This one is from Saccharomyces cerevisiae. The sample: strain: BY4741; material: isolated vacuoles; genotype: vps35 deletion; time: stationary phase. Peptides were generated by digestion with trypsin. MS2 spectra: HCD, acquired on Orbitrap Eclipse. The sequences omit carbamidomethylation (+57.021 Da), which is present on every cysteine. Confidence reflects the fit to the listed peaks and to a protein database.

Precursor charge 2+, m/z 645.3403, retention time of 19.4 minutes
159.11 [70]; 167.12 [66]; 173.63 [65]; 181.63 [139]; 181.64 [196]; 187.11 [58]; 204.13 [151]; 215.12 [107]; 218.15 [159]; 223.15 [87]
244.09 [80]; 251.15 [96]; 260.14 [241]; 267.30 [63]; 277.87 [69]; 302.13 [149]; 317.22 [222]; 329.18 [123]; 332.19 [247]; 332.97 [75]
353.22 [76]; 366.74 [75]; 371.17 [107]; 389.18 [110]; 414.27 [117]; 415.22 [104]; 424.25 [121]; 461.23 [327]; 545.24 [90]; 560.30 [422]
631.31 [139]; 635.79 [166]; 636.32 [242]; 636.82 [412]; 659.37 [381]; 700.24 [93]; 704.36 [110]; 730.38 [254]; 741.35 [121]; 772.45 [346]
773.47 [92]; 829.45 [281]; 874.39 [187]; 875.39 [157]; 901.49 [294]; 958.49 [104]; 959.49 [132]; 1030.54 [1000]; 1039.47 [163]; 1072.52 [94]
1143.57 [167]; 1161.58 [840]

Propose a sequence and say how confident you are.
KMEELVVENAK (prob. 0.99)

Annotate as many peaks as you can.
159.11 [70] n/a; 167.12 [66] n/a; 173.63 [65] n/a; 181.63 [139] n/a; 181.64 [196] n/a; 187.11 [58] n/a; 204.13 [151] n/a; 215.12 [107] n/a; 218.15 [159] y2; 223.15 [87] n/a
244.09 [80] n/a; 251.15 [96] n/a; 260.14 [241] b2; 267.30 [63] n/a; 277.87 [69] n/a; 302.13 [149] n/a; 317.22 [222] n/a; 329.18 [123] n/a; 332.19 [247] y3; 332.97 [75] n/a
353.22 [76] n/a; 366.74 [75] n/a; 371.17 [107] b3-H2O; 389.18 [110] b3; 414.27 [117] n/a; 415.22 [104] b7^2+; 424.25 [121] n/a; 461.23 [327] y4; 545.24 [90] n/a; 560.30 [422] y5
631.31 [139] b5; 635.79 [166] n/a; 636.32 [242] n/a; 636.82 [412] p-NH3^2+; 659.37 [381] y6; 700.24 [93] n/a; 704.36 [110] n/a; 730.38 [254] b6; 741.35 [121] n/a; 772.45 [346] y7
773.47 [92] n/a; 829.45 [281] b7; 874.39 [187] n/a; 875.39 [157] n/a; 901.49 [294] y8; 958.49 [104] b8; 959.49 [132] n/a; 1030.54 [1000] y9; 1039.47 [163] n/a; 1072.52 [94] n/a
1143.57 [167] b10; 1161.58 [840] y10